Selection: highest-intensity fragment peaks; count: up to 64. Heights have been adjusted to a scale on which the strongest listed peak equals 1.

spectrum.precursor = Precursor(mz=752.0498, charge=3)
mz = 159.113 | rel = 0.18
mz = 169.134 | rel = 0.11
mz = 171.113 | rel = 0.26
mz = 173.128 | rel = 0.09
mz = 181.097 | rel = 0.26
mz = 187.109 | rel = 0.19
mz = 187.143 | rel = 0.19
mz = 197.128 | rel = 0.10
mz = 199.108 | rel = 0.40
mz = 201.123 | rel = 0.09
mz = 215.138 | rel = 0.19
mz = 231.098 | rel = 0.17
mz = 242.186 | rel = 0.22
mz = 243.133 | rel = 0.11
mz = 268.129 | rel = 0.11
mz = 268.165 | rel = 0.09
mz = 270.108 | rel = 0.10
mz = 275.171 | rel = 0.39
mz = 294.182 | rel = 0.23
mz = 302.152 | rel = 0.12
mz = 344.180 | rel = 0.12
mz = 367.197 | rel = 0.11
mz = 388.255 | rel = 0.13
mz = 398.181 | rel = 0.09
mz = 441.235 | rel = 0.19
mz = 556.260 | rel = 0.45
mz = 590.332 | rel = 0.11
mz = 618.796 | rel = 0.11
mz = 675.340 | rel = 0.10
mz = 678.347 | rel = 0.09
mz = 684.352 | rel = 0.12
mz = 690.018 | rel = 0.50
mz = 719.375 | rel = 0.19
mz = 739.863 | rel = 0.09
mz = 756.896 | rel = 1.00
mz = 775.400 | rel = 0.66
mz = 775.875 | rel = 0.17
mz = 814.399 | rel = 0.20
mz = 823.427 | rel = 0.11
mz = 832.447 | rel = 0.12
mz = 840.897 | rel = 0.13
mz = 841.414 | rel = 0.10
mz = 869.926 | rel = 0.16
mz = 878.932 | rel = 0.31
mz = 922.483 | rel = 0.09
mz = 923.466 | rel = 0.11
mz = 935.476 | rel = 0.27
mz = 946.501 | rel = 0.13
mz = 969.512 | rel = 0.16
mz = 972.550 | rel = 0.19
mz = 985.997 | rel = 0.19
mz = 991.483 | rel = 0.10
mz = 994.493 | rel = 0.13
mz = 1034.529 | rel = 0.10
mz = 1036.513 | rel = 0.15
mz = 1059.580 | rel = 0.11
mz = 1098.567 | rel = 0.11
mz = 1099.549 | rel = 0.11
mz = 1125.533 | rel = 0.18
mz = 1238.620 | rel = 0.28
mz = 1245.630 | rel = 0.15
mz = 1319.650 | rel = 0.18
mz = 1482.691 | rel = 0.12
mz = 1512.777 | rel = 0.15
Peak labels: [(275.17, "y2"), (388.26, "y3"), (590.33, "y5"), (719.38, "y6"), (832.45, "y7"), (969.51, "y8"), (1098.57, "y9"), (1245.63, "y10"), (1512.78, "y13"), (756.90, "y13^2"), (814.40, "y14^2"), (878.93, "y15^2"), (935.48, "y16^2"), (986.00, "y17^2"), (1034.53, "y18^2"), (690.02, "y18^3"), (187.11, "b2"), (869.93, "y15-18^2"), (367.20, "b4-18"), (159.11, "a2"), (268.17, "int(PGI)"), (270.11, "int(DPG)"), (344.18, "int(TIE)"), (441.24, "int(PTIE)"), (556.26, "int(PTIED)")]
Sequence: VSPTIEDPGIFEHIEAMLKQ
Assignment confidence: very strong, 99%
Modifications: none | Elemental formula: C101H160N24O32S | Error: -3.3 ppm | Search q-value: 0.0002 | From protein: Acyl-CoA synthetase short-chain family member 3, mitochondrial (ACSS3, A7MB45) | Residues: 665-684 | Observed mass: 2253.128 Da | Residues the ladder does not order: V1-S2, P8-I10, A16-M17, K19-Q20

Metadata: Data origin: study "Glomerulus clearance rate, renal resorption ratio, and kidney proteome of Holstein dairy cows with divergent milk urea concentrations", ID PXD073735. The sample derives from Bos taurus. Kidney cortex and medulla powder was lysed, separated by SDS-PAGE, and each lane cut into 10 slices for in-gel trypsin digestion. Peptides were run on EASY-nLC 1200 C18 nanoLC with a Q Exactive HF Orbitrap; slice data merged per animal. Sample conditions: strain: German Holstein; material: kidney cortex and medulla; medium: total mixed ration, 15% crude protein. The digesting enzyme was trypsin. Acquired on Q Exactive HF.